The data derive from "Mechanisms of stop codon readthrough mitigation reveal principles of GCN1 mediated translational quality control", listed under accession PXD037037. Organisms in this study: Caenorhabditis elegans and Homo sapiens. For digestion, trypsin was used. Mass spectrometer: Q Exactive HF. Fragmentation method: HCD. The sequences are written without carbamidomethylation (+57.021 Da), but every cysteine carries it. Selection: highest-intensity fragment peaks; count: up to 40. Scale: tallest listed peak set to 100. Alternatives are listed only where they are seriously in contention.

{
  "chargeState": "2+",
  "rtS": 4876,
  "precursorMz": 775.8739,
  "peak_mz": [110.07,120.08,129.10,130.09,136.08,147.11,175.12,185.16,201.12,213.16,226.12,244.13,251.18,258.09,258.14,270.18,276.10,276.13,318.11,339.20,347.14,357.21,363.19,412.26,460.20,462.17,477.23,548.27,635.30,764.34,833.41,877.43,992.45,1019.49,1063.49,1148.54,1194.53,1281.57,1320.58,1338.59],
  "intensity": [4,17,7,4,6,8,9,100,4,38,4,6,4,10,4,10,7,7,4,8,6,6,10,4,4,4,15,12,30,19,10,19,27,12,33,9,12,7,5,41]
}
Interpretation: LVGSMADLESANSEK - near certain, 99%
Modifications: none; Elemental formula: C63H107N17O26S; Precursor mass error: +2.5 ppm; Explained intensity: 81%; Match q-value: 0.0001; Protein's organism: Caenorhabditis elegans; Measured neutral mass: 1549.733 Da; Order taken from the database: L1-V2, S13-E14
Annotated peaks: 129.10: y(1)-H2O+, 130.09: y(1)-NH3+, 147.11: y(1)+, 185.16: a(2)+, 213.16: b(2)+, 226.12: internal-VGS-H2O, 244.13: internal-VGS, 270.18: b(3)+, 276.10: internal-GSM, 318.11: internal-MAD, 339.20: b(4)-H2O+, 347.14: internal-GSMA, 357.21: b(4)+, 363.19: y(3)+, 460.20: y(4)-NH3+, 477.23: y(4)+, 548.27: y(5)+, 635.30: y(6)+, 764.34: y(7)+, 877.43: y(8)+, 992.45: y(9)+, 1063.49: y(10)+, 1194.53: y(11)+, 1281.57: y(12)+, 1320.58: y(13)-H2O+, 1338.59: y(13)+
Likely also present: GAFQEWSQQESVR (2+, m/z 776.37): 175.12: y(1)+, 276.13: b(3)+, 833.41: y(7)+, 1019.49: y(8)+, 1148.54: y(9)+